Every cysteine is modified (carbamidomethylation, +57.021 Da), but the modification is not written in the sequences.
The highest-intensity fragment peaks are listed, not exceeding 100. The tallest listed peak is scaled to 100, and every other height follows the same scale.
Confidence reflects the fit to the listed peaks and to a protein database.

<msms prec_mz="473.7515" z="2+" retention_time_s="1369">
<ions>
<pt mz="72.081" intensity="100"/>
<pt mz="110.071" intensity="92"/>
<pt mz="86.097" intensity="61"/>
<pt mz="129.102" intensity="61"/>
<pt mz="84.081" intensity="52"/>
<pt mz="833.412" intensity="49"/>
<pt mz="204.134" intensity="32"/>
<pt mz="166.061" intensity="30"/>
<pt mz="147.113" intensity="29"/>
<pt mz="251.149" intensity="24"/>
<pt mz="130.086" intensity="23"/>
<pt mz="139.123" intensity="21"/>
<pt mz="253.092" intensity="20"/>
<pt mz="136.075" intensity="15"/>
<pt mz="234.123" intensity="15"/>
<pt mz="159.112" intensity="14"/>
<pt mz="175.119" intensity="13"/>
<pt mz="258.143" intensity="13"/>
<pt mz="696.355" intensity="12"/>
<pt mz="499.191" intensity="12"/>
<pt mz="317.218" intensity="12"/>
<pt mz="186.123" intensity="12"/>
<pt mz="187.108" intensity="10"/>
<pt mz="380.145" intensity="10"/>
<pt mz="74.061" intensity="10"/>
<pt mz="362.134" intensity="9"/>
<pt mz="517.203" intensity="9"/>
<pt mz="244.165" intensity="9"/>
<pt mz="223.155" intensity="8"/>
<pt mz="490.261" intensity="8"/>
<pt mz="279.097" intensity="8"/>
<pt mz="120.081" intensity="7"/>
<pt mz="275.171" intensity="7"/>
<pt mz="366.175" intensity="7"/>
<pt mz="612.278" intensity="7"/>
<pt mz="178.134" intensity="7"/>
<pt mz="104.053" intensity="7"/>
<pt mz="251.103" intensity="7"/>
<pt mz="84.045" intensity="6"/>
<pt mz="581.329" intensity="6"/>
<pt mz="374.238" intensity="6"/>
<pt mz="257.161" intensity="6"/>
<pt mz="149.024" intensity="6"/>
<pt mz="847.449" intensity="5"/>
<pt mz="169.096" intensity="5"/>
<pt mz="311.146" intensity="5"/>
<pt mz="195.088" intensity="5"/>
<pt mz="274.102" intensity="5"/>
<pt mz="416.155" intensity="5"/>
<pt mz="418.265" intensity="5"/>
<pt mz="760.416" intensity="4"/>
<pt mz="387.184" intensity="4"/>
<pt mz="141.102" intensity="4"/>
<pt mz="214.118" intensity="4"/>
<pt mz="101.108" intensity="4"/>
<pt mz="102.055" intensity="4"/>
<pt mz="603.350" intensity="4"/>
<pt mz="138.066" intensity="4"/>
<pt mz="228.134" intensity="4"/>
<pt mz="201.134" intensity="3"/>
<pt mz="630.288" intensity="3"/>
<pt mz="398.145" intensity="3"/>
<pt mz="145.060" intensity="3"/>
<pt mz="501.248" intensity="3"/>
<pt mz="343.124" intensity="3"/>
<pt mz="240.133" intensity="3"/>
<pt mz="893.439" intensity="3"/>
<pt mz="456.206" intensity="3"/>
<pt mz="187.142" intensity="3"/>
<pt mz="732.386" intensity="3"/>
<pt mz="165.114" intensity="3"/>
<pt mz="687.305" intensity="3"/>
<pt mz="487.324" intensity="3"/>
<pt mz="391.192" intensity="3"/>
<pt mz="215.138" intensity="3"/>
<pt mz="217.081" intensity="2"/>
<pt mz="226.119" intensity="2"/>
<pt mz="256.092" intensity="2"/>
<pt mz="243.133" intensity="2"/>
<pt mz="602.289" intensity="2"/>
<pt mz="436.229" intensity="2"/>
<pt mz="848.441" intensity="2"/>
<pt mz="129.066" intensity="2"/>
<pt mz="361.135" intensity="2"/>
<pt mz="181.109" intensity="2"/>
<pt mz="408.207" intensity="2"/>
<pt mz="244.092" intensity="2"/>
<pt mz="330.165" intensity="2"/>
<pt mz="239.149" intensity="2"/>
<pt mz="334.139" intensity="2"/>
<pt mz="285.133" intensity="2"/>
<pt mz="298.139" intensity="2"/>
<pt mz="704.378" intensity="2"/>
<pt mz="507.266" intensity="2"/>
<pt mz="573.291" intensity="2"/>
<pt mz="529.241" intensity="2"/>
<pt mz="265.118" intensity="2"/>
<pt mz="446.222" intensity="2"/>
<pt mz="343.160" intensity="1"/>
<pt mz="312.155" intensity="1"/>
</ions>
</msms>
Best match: IHDYTLGK
Confidence: very high, 99%
Monoisotopic mass: 945.4920 Da; Precursor error: -3.7 ppm; Matched intensity: 56%; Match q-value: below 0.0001; Protein match: LLGL domain-containing protein (A0A5K4FD99); Protein's organism: Schistosoma mansoni; Stretches of unproven order: none
Annotation: 74.061: imm T, 84.081: imm K-17, 86.097: imm L/I, 101.108: imm K, 110.071: imm H, 129.102: y1-18, 130.086: y1-17, 136.075: imm Y, 147.113: y1, 186.123: y2-18, 187.108: y2-17, 204.134: y2, 223.155: a2, 251.149: b2, 317.218: y3, 362.134: int. DYT-18, 366.175: b3, 380.145: int. DYT, 408.207: y7-18(2+), 416.155: int. HDY, 418.265: y4, 501.248: a4, 517.203: int. HDYT, 529.241: b4, 581.329: y5, 602.289: a5, 612.278: b5-18, 630.288: b5, 696.355: y6, 833.412: y7

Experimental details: organism=Schistosoma mansoni. The peptides result from digestion with trypsin.